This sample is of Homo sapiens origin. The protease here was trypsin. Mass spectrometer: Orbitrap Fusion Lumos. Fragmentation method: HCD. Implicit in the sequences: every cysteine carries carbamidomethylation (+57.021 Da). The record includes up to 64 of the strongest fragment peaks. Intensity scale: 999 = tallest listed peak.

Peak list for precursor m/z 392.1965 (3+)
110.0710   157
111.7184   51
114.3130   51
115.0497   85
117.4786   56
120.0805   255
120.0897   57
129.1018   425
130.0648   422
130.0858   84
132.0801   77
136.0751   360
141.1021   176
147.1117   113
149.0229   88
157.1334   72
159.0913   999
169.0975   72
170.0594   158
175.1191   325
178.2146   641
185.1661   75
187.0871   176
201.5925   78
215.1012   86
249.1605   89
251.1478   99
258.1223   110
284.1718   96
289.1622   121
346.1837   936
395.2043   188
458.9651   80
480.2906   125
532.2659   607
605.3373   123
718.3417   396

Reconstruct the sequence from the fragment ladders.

The uncharged mass of the precursor at m/z 392.1965 (3+) is 1173.568 Da.

y ladder from the C-terminus, baseline water + proton = 19.018:
y1 175.1191: +156.1013 = R
y2 289.1622: +114.0431 = N
y3 346.1837: +57.0215 = G
y4 532.2659: +186.0822 = W
y5 718.3417: +186.0758 = W
Last y -> MH+ (whole peptide): 456.23 = a stretch that the mass alone does not identify

Sequence with mass gaps: <gap 456.23>WWGNR.

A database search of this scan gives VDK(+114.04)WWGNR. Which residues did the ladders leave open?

456.23 Da is VDK(+114.04), whose residues add up to 456.233.
Total: 1173.568 Da calculated, 1173.568 Da from the precursor.

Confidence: 99%
Identified fragments:
175.12 → y1
289.16 → y2
346.18 → y3
532.27 → y4
718.34 → y5
215.10 → b2
258.12 → y4-NH3 2+
159.09 → Imm-W